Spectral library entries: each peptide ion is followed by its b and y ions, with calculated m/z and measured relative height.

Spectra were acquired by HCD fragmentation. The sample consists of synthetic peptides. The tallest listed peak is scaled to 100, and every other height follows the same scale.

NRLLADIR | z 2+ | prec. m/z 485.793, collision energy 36
175.119 18 y1+
271.151 4 b2+
288.203 100 y2+
384.235 2 b3+
474.267 2 y4+
497.319 2 b4+
568.357 3 b5+
587.351 3 y5+
683.383 34 b6+
700.435 3 y6+

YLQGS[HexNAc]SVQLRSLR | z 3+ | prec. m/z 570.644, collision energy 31
175.119 25 y1+
277.155 29 b2+
288.203 2 y2+
375.235 10 y3+
436.277 3 y7++
479.793 3 y8++
624.849 3 y9++
653.360 56 y10++
717.389 100 y11++
773.931 11 y12++

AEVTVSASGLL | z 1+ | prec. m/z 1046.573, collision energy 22
500.271 20 b5+
547.309 39 y6+
587.304 29 b6+
658.341 27 b7+
745.373 26 b8+
802.394 36 b9+
915.478 100 b10+

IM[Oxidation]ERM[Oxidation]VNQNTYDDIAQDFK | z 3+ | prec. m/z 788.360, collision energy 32
147.113 21 y1+
261.127 17 b2+
294.181 65 y2+
347.157 4 b5++
396.691 6 b6++
409.208 43 y3+
453.712 22 b7++
517.742 37 b8++
537.267 40 y4+
546.270 7 b4+
557.756 5 y9++
574.763 17 b9++
608.304 87 y5+
625.287 21 b10++
693.306 12 b5+
721.388 30 y6+
792.374 40 b6+
836.415 58 y7+
906.417 51 b7+
951.442 100 y8+
1034.476 26 b8+
1035.449 18 b17++
1114.505 77 y9+
1148.519 5 b9+
1215.553 28 y10+
1329.596 7 y11+

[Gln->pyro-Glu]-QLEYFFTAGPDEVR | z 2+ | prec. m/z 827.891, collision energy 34
175.119 19 y1+
225.123 23 b2+
274.187 26 y2+
354.166 81 b3+
403.230 24 y3+
517.229 75 b4+
615.310 25 y5+
664.298 19 b5+
672.331 100 y6+
743.368 60 y7+
811.366 2 b6+
844.416 89 y8+
991.484 83 y9+
1138.553 33 y10+
1301.616 3 y11+

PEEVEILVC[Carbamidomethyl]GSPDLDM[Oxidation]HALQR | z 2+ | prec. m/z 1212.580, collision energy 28
175.119 2 y1+
227.103 2 b2+
303.178 1 y2+
356.145 5 b3+
416.262 2 y3+
455.214 5 b4+
487.299 2 y4+
584.256 8 b5+
697.340 8 b6+
771.393 3 y6+
810.424 7 b7+
909.493 4 b8+
999.504 2 y8+
1069.523 1 b9+
1211.584 4 y10+
1213.577 100 b11+
1298.616 1 y11+
1355.637 3 y12+
1515.668 3 y13+

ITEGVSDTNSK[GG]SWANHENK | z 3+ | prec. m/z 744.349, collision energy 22
147.113 3 y1+
215.139 49 b2+
261.156 6 y2+
344.182 4 b3+
401.203 8 b4+
500.271 12 b5+
641.300 4 y5+
765.358 12 y12++
822.872 11 y13++
866.388 78 y14++
915.922 17 y15++
917.421 5 b9+
944.433 66 y16++
985.449 7 y8+
1008.954 100 y17++
1059.478 41 y18++

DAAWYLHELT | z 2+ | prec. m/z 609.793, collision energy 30
120.066 27 y1+
187.071 100 b2+
258.108 31 b3+
444.188 12 b4+
481.243 10 y7++
499.251 32 y4+
607.251 4 b5+
612.335 18 y5+
720.335 2 b6+
775.398 33 y6+
857.394 5 b7+
961.478 22 y7+
986.437 19 b8+
1032.515 11 y8+
1099.521 5 b9+

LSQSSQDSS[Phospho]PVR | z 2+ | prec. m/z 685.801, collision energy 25
175.119 17 y1+
201.123 13 b2+
329.182 11 b3+
371.240 28 y3+
416.214 19 b4+
478.198 3 y8++
503.246 5 b5+
538.238 12 y4+
585.743 59 y10++
625.271 25 y5+
629.259 39 y11++
631.305 5 b6+
740.297 33 y6+
746.332 10 b7+
833.364 3 b8+
868.356 13 y7+
955.388 61 y8+
1042.420 100 y9+
1170.479 4 y10+
1196.483 4 b11+
1257.511 9 y11+

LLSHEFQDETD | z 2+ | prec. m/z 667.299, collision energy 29
134.045 19 y1+
227.175 16 b2+
235.092 100 y2+
451.266 13 b4+
485.735 21 b8++
550.256 15 b9++
580.309 29 b5+
600.780 11 b10++
727.377 21 b6+
855.436 44 b7+
970.463 54 b8+
1099.505 82 b9+
1107.422 11 y9+